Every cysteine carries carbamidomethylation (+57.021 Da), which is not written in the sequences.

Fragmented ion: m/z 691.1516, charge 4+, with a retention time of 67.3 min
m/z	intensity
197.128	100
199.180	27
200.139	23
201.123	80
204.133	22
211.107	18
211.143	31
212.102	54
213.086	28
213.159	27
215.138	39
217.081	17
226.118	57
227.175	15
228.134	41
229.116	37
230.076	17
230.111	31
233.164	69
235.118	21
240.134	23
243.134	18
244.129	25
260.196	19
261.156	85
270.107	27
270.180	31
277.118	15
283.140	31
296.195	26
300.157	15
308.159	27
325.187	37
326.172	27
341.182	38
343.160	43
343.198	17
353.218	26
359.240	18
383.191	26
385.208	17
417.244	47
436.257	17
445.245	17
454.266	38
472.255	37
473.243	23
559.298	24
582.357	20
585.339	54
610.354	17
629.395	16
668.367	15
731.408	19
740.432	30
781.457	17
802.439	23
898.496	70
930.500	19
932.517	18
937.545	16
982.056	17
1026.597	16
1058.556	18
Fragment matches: 261.156 (y_2 +NK), 417.244 (y_4 +GV), 629.395 (y_6 +LV), 898.496 (y_9 +PGD), 1026.597 (y_10 +K), 740.432 (y_14²⁺), 932.517 (y_18²⁺), 982.056 (y_19²⁺ +V), 230.111 (b_2 +QT), 343.198 (b_3 +I), 244.129 (y_2-NH3), 212.102 (b_2-H2O), 213.086 (b_2-NH3), 325.187 (b_3-H2O), 326.172 (b_3-NH3), 472.255 (b_4-H2O), 473.243 (b_4-NH3), 585.339 (b_5-H2O), 781.457 (b_7-H2O), 937.545 (b_9-H2O), 270.107 (internal PGD), 270.180 (internal VGL), 296.195 (internal PVV), 341.182 (internal PDK), 353.218 (internal PVVG), 383.191 (internal PGDL), 385.208 (internal GLVD), 454.266 (internal PDKL), 582.357 (internal PDKLK)
Call: QTIFLPVVGLVDPDKLKPGDLVGVNK
Reliability: fairly high
Molecular formula: C128H213N31O36
Matched intensity: 47%
Bonds covered: 10 of 25
Measured neutral mass: 2760.577 Da
Order not shown by the fragments: Q1-T2, F4-V7, G9-D12, P13-L16, P18-D20, L21-V22, G23-V24, N25-K26

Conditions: Digestion of the proteins employed trypsin. The peptide ions were fragmented by HCD.